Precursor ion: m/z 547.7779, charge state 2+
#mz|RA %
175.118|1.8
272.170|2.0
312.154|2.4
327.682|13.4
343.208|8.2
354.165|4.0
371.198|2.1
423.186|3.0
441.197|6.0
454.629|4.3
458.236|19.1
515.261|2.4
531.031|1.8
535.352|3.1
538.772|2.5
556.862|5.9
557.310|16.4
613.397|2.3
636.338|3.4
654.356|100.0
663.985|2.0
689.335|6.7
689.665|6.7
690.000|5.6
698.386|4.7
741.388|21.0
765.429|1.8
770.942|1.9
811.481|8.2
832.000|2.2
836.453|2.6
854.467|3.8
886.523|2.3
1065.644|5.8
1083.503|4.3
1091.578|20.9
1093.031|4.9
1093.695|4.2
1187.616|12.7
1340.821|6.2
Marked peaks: 654.356 [y6], 741.388 [y7], 458.236 [y4], 327.682 [y6^2], 343.208 [y3], 441.197 [b4], 354.165 [b3], 854.467 [y8], 423.186 [b4-H2O], 836.453 [y8-H2O], 538.772 [prec-H2O^2], 312.154 [PVD internal], 371.198 [y7^2], 272.170 [y2], 175.118 [y1]
Proposed peptides: {"[-17.0265]-QELSPVDAPR": 0.99}
Formula: C47H75N13O17; Theoretical neutral mass: 1093.5404 Da; Explained intensity: 58%; Bonds covered: 7 of 9; Measured neutral mass: 1093.541 Da

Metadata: The sample originates from Physcomitrium patens. Digestion: trypsin. MS instrument: LTQ Orbitrap Velos.